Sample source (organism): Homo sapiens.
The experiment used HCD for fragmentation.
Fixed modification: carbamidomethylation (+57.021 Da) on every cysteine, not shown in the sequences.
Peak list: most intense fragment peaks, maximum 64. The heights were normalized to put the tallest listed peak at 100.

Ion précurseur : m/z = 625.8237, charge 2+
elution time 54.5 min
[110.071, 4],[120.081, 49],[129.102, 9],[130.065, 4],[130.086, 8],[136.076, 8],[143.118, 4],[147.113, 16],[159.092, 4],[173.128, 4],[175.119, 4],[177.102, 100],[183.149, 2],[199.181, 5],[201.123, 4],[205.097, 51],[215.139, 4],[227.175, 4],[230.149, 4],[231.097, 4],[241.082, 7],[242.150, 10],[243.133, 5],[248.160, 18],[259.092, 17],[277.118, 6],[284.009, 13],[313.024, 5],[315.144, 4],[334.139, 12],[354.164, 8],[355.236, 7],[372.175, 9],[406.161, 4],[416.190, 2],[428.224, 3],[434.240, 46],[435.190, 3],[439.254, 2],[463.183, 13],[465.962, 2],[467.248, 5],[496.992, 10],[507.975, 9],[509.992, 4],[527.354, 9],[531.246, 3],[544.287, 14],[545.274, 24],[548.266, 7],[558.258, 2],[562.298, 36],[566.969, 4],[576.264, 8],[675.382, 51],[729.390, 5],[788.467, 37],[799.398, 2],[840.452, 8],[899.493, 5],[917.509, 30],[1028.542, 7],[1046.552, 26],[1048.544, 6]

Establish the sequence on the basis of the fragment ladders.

For the precursor at m/z 625.8237 in charge state 2+, the neutral mass is 1249.633 Da.

From the C-terminus, the y series, with water plus one proton (19.018) as its origin:
y1 147.113: +128.095 = K
y2 248.160: +101.047 = T
y3 434.240: +186.080 = W
y4 562.298: +128.058 = Q
y5 675.382: +113.084 = L/I
y6 788.467: +113.085 = L/I
y7 917.509: +129.042 = E
y8 1046.552: +129.043 = E
Beyond the last y ion, up to the whole peptide (MH+): 204.09 = a mass that would fit F + G

b ladder as read from the N-terminus, with a proton (1.007) as the base:
b2 205.097: +204.090 = a mass that would fit F + G
b3 334.139: +129.042 = E
b4 463.183: +129.044 = E
b5 576.264: +113.081 = L/I

Partial sequence: <gap 204.090>EELLQWTK. I and L are not distinguished.

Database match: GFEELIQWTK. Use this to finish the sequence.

The gap of 204.090 is GF, calculated 204.090.
Total: 1249.634 Da calculated, 1249.633 Da from the precursor.

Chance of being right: 99%
Fragment ions:
120.08  immonium F
129.10  y_1-H2O
130.09  y_1-NH3
147.11  y_1
159.09  immonium W
177.10  a_2
199.18  internal-LI-CO
205.10  b_2
215.14  internal-EL-CO
227.18  internal-LI
230.15  y_2-H2O
231.10  internal-EE-CO
241.08  internal-EE-H2O
242.15  internal-IQ
243.13  internal-EL
248.16  y_2
259.09  internal-EE
277.12  internal-FE
315.14  internal-QW
334.14  b_3
354.16  internal-EEL-H2O
355.24  internal-LIQ
372.18  internal-EEL
406.16  internal-FEE
416.19  internal-QWT
434.24  y_3
435.19  a_4
463.18  b_4
544.29  y_4-H2O
545.27  y_4-NH3
558.26  b_5-H2O
562.30  y_4
576.26  b_5
675.38  y_5
788.47  y_6
799.40  b_7-H2O
899.49  y_7-H2O
917.51  y_7
1028.54  y_8-H2O
1046.55  y_8